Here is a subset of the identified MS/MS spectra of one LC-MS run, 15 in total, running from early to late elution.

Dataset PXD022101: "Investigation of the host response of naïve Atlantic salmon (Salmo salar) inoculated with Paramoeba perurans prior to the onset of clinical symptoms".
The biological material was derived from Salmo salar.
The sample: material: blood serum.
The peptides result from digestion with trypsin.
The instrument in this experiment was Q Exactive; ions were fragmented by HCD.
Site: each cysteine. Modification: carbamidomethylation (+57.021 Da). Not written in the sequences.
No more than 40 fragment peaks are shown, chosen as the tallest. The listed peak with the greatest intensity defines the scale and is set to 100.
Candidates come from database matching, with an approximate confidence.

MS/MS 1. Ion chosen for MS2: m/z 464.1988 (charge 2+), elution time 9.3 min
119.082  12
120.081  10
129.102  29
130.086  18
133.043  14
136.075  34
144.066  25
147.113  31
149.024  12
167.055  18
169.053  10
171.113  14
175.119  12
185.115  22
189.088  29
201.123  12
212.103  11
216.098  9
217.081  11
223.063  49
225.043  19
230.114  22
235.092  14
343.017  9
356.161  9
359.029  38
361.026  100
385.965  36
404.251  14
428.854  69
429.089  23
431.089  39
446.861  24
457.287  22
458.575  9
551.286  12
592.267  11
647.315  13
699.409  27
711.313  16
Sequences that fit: {"DTCM(+15.99)GSLK": "99%"}
PTMs: oxidation on M4 | Calculated mass: 926.3838 Da | Matched intensity: 22% | Bond coverage: 4 of 7 | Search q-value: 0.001
Fragment ions: [(129.10, "y1-H2O"), (130.09, "y1-NH3"), (133.04, "Imm-C(cam)"), (147.11, "y1"), (189.09, "a2"), (217.08, "b2"), (356.16, "y6^2"), (404.25, "y4"), (551.29, "y5"), (647.32, "y6-CH4SO"), (711.31, "y6")]

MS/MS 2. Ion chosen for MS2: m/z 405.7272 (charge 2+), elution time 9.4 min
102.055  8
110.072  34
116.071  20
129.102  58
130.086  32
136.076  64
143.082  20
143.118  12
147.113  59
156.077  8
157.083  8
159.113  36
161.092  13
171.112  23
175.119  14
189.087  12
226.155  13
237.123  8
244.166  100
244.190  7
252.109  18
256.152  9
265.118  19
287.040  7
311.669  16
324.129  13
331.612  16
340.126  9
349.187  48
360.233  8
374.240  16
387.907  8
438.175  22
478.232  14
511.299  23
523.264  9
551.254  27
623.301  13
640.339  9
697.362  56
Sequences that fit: {"LGEHNIK": "99%"}
PTMs: none | Calculated mass: 809.4396 Da | Matched intensity: 54% | Bond coverage: 6 of 6 | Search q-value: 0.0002
Fragment ions: [(102.06, "Imm-E"), (110.07, "Imm-H"), (129.10, "y1-H2O"), (130.09, "y1-NH3"), (143.12, "a2"), (147.11, "y1"), (171.11, "b2"), (252.11, "int HN"), (256.15, "y4^2"), (311.67, "y5-H2O^2"), (324.13, "int GEH"), (349.19, "y6^2"), (374.24, "y3"), (438.18, "int GEHN"), (511.30, "y4"), (523.26, "a5"), (551.25, "b5"), (640.34, "y5"), (697.36, "y6")]

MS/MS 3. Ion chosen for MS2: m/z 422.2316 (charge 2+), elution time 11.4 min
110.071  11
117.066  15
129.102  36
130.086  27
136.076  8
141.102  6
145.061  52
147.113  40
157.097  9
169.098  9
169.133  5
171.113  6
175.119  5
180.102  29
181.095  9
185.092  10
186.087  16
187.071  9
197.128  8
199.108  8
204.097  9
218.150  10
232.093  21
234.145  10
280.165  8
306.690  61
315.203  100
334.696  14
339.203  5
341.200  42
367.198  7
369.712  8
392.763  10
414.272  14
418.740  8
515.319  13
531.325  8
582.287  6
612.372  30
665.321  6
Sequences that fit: {"SGSPTVPAK": "99%"}
PTMs: none | Calculated mass: 842.4498 Da | Matched intensity: 77% | Bond coverage: 7 of 8 | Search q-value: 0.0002
Fragment ions: [(117.07, "a2"), (129.10, "y1-H2O"), (130.09, "y1-NH3"), (141.10, "int PA-CO"), (145.06, "b2"), (147.11, "y1"), (157.10, "int SP-CO"), (169.10, "int PA"), (169.13, "int VP-CO"), (171.11, "int PT-CO"), (181.10, "int PT-H2O"), (185.09, "int SP"), (197.13, "int VP"), (199.11, "int PT"), (204.10, "a3"), (218.15, "y2"), (232.09, "b3"), (306.69, "y6^2"), (315.20, "y3"), (341.20, "y7-H2O^2"), (369.71, "y8-H2O^2"), (414.27, "y4"), (515.32, "y5"), (612.37, "y6")]

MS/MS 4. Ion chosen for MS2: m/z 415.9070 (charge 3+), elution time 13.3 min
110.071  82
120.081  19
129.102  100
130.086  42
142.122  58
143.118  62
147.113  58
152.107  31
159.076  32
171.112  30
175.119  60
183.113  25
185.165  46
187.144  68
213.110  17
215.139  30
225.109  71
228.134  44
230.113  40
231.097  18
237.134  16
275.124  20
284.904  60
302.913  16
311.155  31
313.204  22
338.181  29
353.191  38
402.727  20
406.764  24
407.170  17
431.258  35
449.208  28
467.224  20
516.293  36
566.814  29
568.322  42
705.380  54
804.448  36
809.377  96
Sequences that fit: {"LTGAVVHHGNLK": "99%"}
PTMs: none | Calculated mass: 1244.6990 Da | Matched intensity: 47% | Bond coverage: 7 of 11 | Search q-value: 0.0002
Fragment ions: [(110.07, "Imm-H"), (129.10, "y1-H2O"), (130.09, "y1-NH3"), (147.11, "y1"), (187.14, "a2"), (215.14, "b2"), (228.13, "int GAV"), (230.11, "int TGA"), (353.19, "y6^2"), (402.73, "y7^2"), (431.26, "y4"), (516.29, "y10^2"), (566.81, "y11^2"), (568.32, "y5"), (705.38, "y6"), (804.45, "y7")]

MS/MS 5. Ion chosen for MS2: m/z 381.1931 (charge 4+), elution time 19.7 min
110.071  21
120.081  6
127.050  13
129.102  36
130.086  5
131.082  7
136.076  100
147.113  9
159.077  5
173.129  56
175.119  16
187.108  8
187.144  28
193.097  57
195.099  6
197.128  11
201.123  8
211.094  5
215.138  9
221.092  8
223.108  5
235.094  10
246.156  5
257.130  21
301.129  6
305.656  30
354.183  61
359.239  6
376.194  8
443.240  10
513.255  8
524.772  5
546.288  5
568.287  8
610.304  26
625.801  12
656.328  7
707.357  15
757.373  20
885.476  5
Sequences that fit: {"ASIDSYKTCHLAR": "99%"}
PTMs: only the fixed ones | Calculated mass: 1520.7406 Da | Matched intensity: 33% | Bond coverage: 10 of 12 | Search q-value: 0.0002
Fragment ions: [(110.07, "Imm-H"), (131.08, "a2"), (136.08, "Imm-Y"), (159.08, "b2"), (175.12, "y1"), (246.16, "y2"), (359.24, "y3"), (443.24, "y7^2"), (524.77, "y8^2"), (568.29, "y9^2"), (625.80, "y10^2"), (656.33, "y5"), (757.37, "y6"), (885.48, "y7")]
Apparently also in the isolation window: GYTLPPHNSR (3+), giving b2 221.09, y3 376.19, y4 513.26, y5 610.30, y6 707.36

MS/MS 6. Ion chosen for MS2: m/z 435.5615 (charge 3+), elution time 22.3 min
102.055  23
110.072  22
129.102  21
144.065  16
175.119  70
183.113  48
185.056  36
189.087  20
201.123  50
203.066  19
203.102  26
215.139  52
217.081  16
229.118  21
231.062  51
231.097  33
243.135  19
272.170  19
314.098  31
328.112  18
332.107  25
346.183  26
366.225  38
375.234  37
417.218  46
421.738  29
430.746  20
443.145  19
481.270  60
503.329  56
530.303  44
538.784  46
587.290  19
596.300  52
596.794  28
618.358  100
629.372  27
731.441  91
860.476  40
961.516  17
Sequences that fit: {"LDDTEIDKTVR": "99%"}
PTMs: none | Calculated mass: 1303.6620 Da | Matched intensity: 74% | Bond coverage: 9 of 10 | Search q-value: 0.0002
Fragment ions: [(102.06, "Imm-E"), (175.12, "y1"), (189.09, "int DT-CO"), (201.12, "a2"), (203.07, "int DD-CO"), (203.10, "int TE-CO"), (215.14, "int EI-CO"), (217.08, "int DT"), (229.12, "b2"), (231.06, "int DD"), (231.10, "int TE"), (243.14, "int EI"), (314.10, "int DDT-H2O"), (332.11, "int DDT"), (366.23, "y6^2"), (375.23, "y3"), (421.74, "y7-H2O^2"), (430.75, "y7^2"), (481.27, "y8^2"), (503.33, "y4"), (538.78, "y9^2"), (587.29, "y10-H2O^2"), (596.30, "y10^2"), (618.36, "y5"), (731.44, "y6"), (860.48, "y7"), (961.52, "y8")]

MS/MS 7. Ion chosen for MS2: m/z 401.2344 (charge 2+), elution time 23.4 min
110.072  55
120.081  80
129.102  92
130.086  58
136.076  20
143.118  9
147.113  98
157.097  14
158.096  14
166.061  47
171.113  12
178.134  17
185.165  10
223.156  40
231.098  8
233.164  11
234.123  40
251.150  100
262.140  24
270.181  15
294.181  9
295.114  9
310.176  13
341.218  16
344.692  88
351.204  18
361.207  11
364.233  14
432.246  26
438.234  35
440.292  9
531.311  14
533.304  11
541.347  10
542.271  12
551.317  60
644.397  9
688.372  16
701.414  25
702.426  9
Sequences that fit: {"LHLSGFK": "99%"}
PTMs: none | Calculated mass: 800.4545 Da | Matched intensity: 66% | Bond coverage: 6 of 6 | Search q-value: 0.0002
Fragment ions: [(110.07, "Imm-H"), (120.08, "Imm-F"), (129.10, "y1-H2O"), (130.09, "y1-NH3"), (147.11, "y1"), (223.16, "a2"), (251.15, "b2"), (294.18, "y2"), (344.69, "y6^2"), (351.20, "y3"), (364.23, "b3"), (438.23, "y4"), (533.30, "y5-H2O"), (551.32, "y5"), (688.37, "y6")]
Apparently also in the isolation window: VGLVAVDK (2+), giving b2 157.10, y2 262.14, b3 270.18, y3 361.21, y4 432.25, y5 531.31, y6 644.40, y7 701.41

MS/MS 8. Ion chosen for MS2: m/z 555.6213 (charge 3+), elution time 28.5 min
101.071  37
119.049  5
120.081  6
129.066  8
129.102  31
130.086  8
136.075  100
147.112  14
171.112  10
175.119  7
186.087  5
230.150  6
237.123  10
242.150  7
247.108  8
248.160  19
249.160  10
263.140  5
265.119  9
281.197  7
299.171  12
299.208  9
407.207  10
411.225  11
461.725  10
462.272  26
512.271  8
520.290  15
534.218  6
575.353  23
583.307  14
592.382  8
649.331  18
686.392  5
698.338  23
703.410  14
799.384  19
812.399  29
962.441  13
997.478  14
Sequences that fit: {"KAVYLQYTDATYTK": "99%"}
PTMs: none | Calculated mass: 1663.8457 Da | Matched intensity: 71% | Bond coverage: 11 of 13 | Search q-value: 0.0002
Fragment ions: [(101.07, "Imm-Q"), (129.10, "y1-H2O"), (130.09, "y1-NH3"), (136.08, "Imm-Y"), (147.11, "y1"), (230.15, "y2-H2O"), (237.12, "int YT-CO"), (242.15, "int LQ"), (247.11, "int YT-H2O"), (248.16, "y2"), (263.14, "int VY"), (265.12, "int YT"), (281.20, "b3-H2O"), (299.21, "b3"), (411.23, "y3"), (462.27, "b4"), (512.27, "y4"), (575.35, "b5"), (583.31, "y5"), (686.39, "b6-NH3"), (698.34, "y6"), (703.41, "b6"), (799.38, "y7"), (962.44, "y8")]
Apparently also in the isolation window: LGQYEIMTR (2+), giving b2 171.11, y1 175.12, b3 299.17, y3 407.21, y4 520.29, y5 649.33, y6 812.40, y8 997.48

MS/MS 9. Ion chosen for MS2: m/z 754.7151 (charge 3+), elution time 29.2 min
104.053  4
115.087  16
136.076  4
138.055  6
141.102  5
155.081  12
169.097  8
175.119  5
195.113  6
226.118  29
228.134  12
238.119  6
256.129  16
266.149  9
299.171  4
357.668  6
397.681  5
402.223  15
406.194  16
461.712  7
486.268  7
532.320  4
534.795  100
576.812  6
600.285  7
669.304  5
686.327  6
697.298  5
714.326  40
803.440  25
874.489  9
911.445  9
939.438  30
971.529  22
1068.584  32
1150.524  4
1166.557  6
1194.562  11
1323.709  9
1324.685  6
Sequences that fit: {"RTNGGNNPQPGTPPAPSSPFLR": "90%"}
PTMs: none | Calculated mass: 2261.1301 Da | Matched intensity: 86% | Bond coverage: 9 of 21 | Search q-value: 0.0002
Fragment ions: [(141.10, "int PA-CO"), (155.08, "int PG"), (169.10, "int PA"), (175.12, "y1"), (195.11, "int PP"), (226.12, "int PQ"), (238.12, "int PGT-H2O"), (256.13, "int PGT"), (266.15, "int PPA"), (357.67, "b7^2"), (397.68, "b8-NH3^2"), (402.22, "y7^2"), (406.19, "b8^2"), (461.71, "b9-NH3^2"), (486.27, "y9^2"), (532.32, "y4"), (534.80, "y10^2"), (600.29, "b6"), (686.33, "b14-NH3^2"), (697.30, "b7-NH3"), (714.33, "b7"), (803.44, "y7"), (911.45, "a9"), (939.44, "b9"), (971.53, "y9"), (1068.58, "y10"), (1166.56, "a12"), (1194.56, "b12"), (1323.71, "y13")]

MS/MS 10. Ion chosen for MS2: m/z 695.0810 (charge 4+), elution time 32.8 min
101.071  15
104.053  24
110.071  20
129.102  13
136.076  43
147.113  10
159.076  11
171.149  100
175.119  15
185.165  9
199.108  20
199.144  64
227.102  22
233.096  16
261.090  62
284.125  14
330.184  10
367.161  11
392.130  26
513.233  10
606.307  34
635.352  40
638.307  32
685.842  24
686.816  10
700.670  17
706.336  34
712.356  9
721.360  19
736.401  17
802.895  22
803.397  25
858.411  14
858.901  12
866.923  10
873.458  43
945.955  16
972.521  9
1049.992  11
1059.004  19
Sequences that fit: {"VVMEMAPEGTQYASSSHVHTPLSYR": "99%"}
PTMs: none | Calculated mass: 2776.2949 Da | Matched intensity: 84% | Bond coverage: 13 of 24 | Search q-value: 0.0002
Fragment ions: [(101.07, "Imm-Q"), (104.05, "Imm-M"), (110.07, "Imm-H"), (136.08, "Imm-Y"), (159.08, "int GT"), (171.15, "a2"), (175.12, "y1"), (199.11, "int TP"), (199.14, "b2"), (227.10, "int PE"), (233.10, "int ME-CO"), (261.09, "int ME"), (284.13, "int PEG"), (330.18, "b3"), (392.13, "int MEM"), (513.23, "int PEGTQ"), (635.35, "y5"), (685.84, "y12^2"), (706.34, "y19^3"), (712.36, "y13-H2O^2"), (721.36, "y13^2"), (736.40, "y6"), (802.90, "y14^2"), (803.40, "y14^2 iso1"), (858.41, "y15-NH3^2"), (866.92, "y15^2"), (873.46, "y7"), (945.96, "y17^2"), (972.52, "y8"), (1049.99, "y19-H2O^2"), (1059.00, "y19^2")]

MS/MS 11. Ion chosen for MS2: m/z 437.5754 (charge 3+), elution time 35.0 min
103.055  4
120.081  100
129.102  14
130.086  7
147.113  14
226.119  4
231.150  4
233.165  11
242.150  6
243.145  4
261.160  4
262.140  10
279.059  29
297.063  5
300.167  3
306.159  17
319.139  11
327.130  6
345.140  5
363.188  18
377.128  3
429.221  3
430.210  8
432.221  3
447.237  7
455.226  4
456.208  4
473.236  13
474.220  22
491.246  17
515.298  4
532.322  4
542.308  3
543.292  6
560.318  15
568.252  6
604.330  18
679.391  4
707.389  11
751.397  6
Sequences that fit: {"KNGFLFIQTDK": "99%"}
PTMs: none | Calculated mass: 1309.7030 Da | Matched intensity: 82% | Bond coverage: 9 of 10 | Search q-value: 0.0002
Fragment ions: [(120.08, "Imm-F"), (129.10, "y1-H2O"), (130.09, "y1-NH3"), (147.11, "y1"), (226.12, "b2-NH3"), (233.17, "int FL-CO"), (242.15, "int IQ"), (243.15, "b2"), (261.16, "int FL"), (262.14, "y2"), (300.17, "b3"), (319.14, "int NGF"), (327.13, "int QTD-H2O"), (345.14, "int QTD"), (363.19, "y3"), (429.22, "b4-H2O"), (430.21, "b4-NH3"), (432.22, "int NGFL"), (447.24, "b4"), (473.24, "y4-H2O"), (474.22, "y4-NH3"), (491.25, "y4"), (532.32, "a5"), (542.31, "b5-H2O"), (543.29, "b5-NH3"), (560.32, "b5"), (604.33, "y5"), (679.39, "a6"), (707.39, "b6"), (751.40, "y6")]

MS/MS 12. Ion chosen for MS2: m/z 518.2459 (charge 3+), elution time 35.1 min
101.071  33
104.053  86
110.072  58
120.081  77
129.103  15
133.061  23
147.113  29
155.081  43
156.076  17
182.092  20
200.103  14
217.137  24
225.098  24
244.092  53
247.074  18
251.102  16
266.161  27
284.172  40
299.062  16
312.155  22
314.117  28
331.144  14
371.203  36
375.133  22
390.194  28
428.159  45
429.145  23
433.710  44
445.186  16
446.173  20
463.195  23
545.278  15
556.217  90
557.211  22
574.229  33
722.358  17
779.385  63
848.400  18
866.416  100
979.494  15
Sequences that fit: {"QAMDQISGGFFSHK": "99%"}
PTMs: none | Calculated mass: 1551.7140 Da | Matched intensity: 83% | Bond coverage: 10 of 13 | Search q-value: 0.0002
Fragment ions: [(101.07, "a1"), (104.05, "Imm-M"), (110.07, "Imm-H"), (120.08, "Imm-F"), (129.10, "y1-H2O"), (147.11, "y1"), (182.09, "b2-H2O"), (200.10, "b2"), (225.10, "int SH"), (244.09, "int DQ"), (247.07, "int MD"), (266.16, "y2-H2O"), (284.17, "y2"), (314.12, "b3-NH3"), (331.14, "b3"), (371.20, "y3"), (375.13, "int MDQ"), (390.19, "y7^2"), (428.16, "b4-H2O"), (429.15, "b4-NH3"), (433.71, "y8^2"), (446.17, "b4"), (545.28, "y10-H2O^2"), (556.22, "b5-H2O"), (574.23, "b5"), (722.36, "y6"), (779.39, "y7"), (848.40, "y8-H2O"), (866.42, "y8"), (979.49, "y9")]

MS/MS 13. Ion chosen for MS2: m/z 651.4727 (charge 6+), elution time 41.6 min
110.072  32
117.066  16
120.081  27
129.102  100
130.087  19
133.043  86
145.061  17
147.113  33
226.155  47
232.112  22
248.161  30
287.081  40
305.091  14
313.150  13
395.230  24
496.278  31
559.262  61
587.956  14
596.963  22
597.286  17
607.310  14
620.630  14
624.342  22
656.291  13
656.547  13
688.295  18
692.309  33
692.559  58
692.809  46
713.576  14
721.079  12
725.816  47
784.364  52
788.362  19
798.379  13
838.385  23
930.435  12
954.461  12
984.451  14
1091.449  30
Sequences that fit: {"GSCVEAM(+15.99)KPDPKPDGLSEHYDIHADIAAVCQTFTK": "90%"}
PTMs: oxidation on M7 | Calculated mass: 3902.7914 Da | Matched intensity: 52% | Bond coverage: 10 of 34 | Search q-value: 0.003
Fragment ions: [(110.07, "Imm-H"), (117.07, "a2"), (120.08, "Imm-F"), (129.10, "y1-H2O"), (130.09, "y1-NH3"), (133.04, "Imm-C(cam)"), (145.06, "b2"), (147.11, "y1"), (248.16, "y2"), (287.08, "b3-H2O"), (305.09, "b3"), (395.23, "y3"), (496.28, "y4"), (607.31, "y5-NH3"), (624.34, "y5"), (784.36, "y6"), (954.46, "y8"), (1091.45, "b10")]

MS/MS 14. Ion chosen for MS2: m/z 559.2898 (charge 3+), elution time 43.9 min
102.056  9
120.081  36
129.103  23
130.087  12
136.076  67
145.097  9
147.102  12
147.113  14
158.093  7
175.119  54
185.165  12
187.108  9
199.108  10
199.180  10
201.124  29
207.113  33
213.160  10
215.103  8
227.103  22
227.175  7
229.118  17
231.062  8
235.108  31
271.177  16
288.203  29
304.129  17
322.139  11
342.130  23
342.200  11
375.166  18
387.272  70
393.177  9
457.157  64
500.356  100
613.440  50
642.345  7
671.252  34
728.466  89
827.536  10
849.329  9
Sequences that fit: {"YASAPEDDVDILVIR": "99%"}
PTMs: none | Calculated mass: 1674.8465 Da | Matched intensity: 90% | Bond coverage: 10 of 14 | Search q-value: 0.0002
Fragment ions: [(102.06, "Imm-E"), (136.08, "Imm-Y"), (158.09, "y1-NH3"), (175.12, "y1"), (185.17, "int LV-CO"), (187.11, "int DV-CO"), (199.11, "int PE-CO"), (199.18, "int IL-CO"), (201.12, "int DI-CO"), (207.11, "a2"), (213.16, "int LV"), (215.10, "int DV"), (227.10, "int PE"), (227.18, "int IL"), (229.12, "int DI"), (231.06, "int DD"), (235.11, "b2"), (271.18, "y2-NH3"), (288.20, "y2"), (304.13, "b3-H2O"), (322.14, "b3"), (342.13, "int PED"), (342.20, "int DIL"), (375.17, "b4-H2O"), (387.27, "y3"), (393.18, "b4"), (457.16, "int PEDD"), (500.36, "y4"), (613.44, "y5"), (642.35, "y11^2"), (671.25, "int PEDDVD"), (728.47, "y6"), (827.54, "y7"), (849.33, "b8")]

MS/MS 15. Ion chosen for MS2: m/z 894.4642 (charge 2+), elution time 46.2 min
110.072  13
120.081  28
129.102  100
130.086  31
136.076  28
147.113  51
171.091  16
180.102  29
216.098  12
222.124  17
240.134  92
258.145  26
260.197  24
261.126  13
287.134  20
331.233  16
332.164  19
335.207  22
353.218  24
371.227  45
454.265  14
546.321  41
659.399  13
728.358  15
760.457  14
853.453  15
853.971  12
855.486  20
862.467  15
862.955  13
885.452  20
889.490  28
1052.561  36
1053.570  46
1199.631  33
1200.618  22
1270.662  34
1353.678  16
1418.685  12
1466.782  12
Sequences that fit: {"EKLM(+15.99)AFYETISQAIK": "99%"}
PTMs: oxidation on M4 | Calculated mass: 1786.9175 Da | Matched intensity: 79% | Bond coverage: 12 of 14 | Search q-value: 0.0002
Fragment ions: [(120.08, "Imm-F"), (129.10, "y1-H2O"), (130.09, "y1-NH3"), (136.08, "Imm-Y"), (147.11, "y1"), (216.10, "int SQ"), (240.13, "b2-H2O"), (258.15, "b2"), (260.20, "y2"), (261.13, "int LM(+15.99)"), (287.13, "int SQA"), (331.23, "y3"), (332.16, "int LM(+15.99)A"), (353.22, "b3-H2O"), (371.23, "b3"), (454.27, "b4-CH4SO"), (546.32, "y5"), (659.40, "y6"), (760.46, "y7"), (862.47, "precursor-CH4SO^2"), (885.45, "precursor-H2O^2"), (889.49, "y8"), (1052.56, "y9"), (1053.57, "y9 iso1"), (1199.63, "y10"), (1270.66, "y11"), (1466.78, "y13-CH4SO")]